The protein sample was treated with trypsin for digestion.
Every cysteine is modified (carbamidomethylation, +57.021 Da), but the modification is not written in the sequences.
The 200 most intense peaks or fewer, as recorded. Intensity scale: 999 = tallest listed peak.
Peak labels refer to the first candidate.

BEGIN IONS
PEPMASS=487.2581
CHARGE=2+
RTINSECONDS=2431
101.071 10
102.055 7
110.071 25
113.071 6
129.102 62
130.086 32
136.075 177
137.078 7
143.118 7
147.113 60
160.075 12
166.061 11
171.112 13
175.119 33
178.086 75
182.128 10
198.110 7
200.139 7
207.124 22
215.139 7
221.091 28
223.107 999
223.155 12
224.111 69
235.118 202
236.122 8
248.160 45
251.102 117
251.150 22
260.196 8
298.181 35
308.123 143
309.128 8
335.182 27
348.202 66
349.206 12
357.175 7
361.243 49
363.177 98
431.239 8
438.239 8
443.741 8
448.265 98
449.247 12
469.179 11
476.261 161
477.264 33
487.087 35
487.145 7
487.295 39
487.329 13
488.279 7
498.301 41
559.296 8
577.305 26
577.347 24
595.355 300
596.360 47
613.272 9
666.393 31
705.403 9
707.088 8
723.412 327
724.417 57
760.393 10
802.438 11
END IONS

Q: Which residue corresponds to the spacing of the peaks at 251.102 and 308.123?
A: gap=57.021; residue=glycine (G); residue mass=57.021

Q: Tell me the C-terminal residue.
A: The residue is lysine (K).

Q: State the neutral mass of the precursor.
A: 972.502 Da, i.e. (m/z − 1.00728) × 2.

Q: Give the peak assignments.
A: y1 +K = 147.11; y2 +T = 248.16; y3 +I = 361.24; y4 +H = 498.30; y5 +P = 595.36; y5^2 = 298.18; y6 +A = 666.39; y7 +G = 723.41; y8^2 +Y = 443.74; b2 +SY = 251.10; b3 +G = 308.12; b6 +APH = 613.27; y1-H2O = 129.10; y1-NH3 = 130.09; y5-H2O = 577.35; y7-H2O = 705.40; a2 = 223.11; int(PH-CO) = 207.12; int(IT) = 215.14; int(YG) = 221.09; int(HI-CO) = 223.16; int(PH) = 235.12; int(HI) = 251.15; int(PHI) = 348.20; int(GAPH) = 363.18; int(PHIT) = 449.25; imm H = 110.07; imm Y = 136.08; imm Y iso1 = 137.08; a2 iso1 = 224.11; int(PH) iso1 = 236.12; b3 iso1 = 309.13; int(PHI) iso1 = 349.21; y5 iso1 = 596.36; y7 iso1 = 724.42

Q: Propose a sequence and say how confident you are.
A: SYGAPHITK
Confidence: 0.99
Alternative assignments: none close

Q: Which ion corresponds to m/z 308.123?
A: The annotation at m/z 308.123 is b3, which stands for the first 3 residues (SYG), charge 1+.

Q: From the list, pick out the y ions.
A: y1, y2, y3, y4, y5, y6, y7 and y8.

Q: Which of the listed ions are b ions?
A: b2, b3 and b6.

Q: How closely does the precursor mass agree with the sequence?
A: Error -1.3 ppm vs. calculated m/z 487.2587.